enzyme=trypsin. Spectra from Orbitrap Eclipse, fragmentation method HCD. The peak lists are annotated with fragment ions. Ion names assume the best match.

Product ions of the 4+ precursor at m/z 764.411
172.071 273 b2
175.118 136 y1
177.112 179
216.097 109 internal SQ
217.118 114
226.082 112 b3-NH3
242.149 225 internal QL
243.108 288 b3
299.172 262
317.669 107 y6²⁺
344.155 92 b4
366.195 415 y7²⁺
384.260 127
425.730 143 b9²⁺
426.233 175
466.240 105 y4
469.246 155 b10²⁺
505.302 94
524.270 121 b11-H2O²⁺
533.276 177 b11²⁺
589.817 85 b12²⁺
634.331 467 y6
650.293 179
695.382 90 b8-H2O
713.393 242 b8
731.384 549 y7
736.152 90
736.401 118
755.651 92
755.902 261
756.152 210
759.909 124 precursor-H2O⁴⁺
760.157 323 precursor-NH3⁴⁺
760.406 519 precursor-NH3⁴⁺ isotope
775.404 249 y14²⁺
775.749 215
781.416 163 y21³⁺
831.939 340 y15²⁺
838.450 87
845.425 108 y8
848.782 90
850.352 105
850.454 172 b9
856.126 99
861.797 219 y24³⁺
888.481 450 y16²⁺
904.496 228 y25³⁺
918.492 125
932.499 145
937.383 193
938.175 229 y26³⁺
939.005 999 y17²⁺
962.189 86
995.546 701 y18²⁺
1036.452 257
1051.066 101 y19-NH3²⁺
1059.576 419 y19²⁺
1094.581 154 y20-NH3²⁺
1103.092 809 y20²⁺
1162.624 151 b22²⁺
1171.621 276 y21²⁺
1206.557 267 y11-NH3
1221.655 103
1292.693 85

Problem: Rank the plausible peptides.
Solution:
- NGATKAAVHSQLTLLIRGQYSNPPAYGAR | 99%

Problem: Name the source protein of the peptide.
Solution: Aspartate aminotransferase, cytoplasmic (Got1, Q8IHB4), residues 301 to 329.

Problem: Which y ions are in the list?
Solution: y1, y4, y6, y7, y8, y14, y15, y16, y17, y18, y19, y20, y21, y24, y25 and y26.